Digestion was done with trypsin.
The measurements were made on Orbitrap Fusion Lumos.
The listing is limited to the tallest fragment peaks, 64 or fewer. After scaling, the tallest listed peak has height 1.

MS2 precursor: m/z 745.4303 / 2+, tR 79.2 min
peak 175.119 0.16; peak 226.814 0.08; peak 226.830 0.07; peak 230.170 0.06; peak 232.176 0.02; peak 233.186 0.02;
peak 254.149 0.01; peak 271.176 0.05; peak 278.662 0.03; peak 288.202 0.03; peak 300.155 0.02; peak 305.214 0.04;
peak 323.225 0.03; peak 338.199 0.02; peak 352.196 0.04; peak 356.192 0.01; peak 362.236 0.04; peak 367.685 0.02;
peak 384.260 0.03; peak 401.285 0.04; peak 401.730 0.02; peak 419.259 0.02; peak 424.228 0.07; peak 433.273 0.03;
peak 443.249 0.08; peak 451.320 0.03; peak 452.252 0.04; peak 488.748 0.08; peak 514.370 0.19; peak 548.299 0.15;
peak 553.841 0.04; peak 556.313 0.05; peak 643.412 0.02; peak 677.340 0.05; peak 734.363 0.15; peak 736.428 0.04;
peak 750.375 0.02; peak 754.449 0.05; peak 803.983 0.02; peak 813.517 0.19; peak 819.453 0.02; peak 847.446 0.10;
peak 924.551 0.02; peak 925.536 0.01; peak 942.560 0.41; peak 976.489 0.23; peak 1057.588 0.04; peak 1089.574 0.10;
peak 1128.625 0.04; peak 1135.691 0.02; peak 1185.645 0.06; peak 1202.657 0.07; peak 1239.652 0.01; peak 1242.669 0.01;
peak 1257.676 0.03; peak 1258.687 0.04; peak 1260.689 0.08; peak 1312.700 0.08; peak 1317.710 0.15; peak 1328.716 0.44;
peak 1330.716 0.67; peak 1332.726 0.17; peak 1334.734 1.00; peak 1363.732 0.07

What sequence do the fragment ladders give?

The precursor ion (m/z 745.4303, charge 2+) has a neutral mass of 1488.846 Da.

y series (read from the C-terminus; start 19.018, water plus a proton):
y1 175.119: +156.101 = R
y2 288.202: +113.083 = L/I
y3 401.285: +113.083 = L/I
y4 514.370: +113.085 = L/I
y5 643.412: +129.042 = E
y7 813.517: +170.105 = possibly A + V, or G + L/I
y8 942.560: +129.043 = E
y9 1057.588: +115.028 = D
y10 1128.625: +71.037 = A
From the final y ion to the whole peptide (MH+): 361.23 = G with the terminal +304.21

b ladder as read from the N-terminus, with a proton (1.007) as the base:
b1 362.236: +361.229 = G with the terminal +304.21
b2 433.273: +71.037 = A
b3 548.299: +115.026 = D
b4 677.340: +129.041 = E
b5 734.363: +57.023 = G
b6 847.446: +113.083 = L/I
b7 976.489: +129.043 = E
b8 1089.574: +113.085 = L/I
b9 1202.657: +113.083 = L/I
Going from the last b ion to the whole peptide (MH+ minus water): 269.19 = possibly L/I + R

With a calculated mass of 1488.847 Da, (+304.21)-GADEGIELLIR is the matched peptide. The ladders do not distinguish L from I.

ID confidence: secure
Peak assignments:
942.560	y8
976.489	b7
514.370	y4
813.517	y7
175.119	y1
548.299	b3
734.363	b5
847.446	b6
1089.574	b8
1202.657	b9
677.340	b4
271.176	y2-17
1057.588	y9
736.428	precursor-18^2+
305.214	whole tag
401.285	y3
362.236	b1
1128.625	y10
433.273	b2
288.202	y2
384.260	y3-17
819.453	a6
924.551	y8-18
643.412	y5
300.155	int. EGI
925.536	y8-17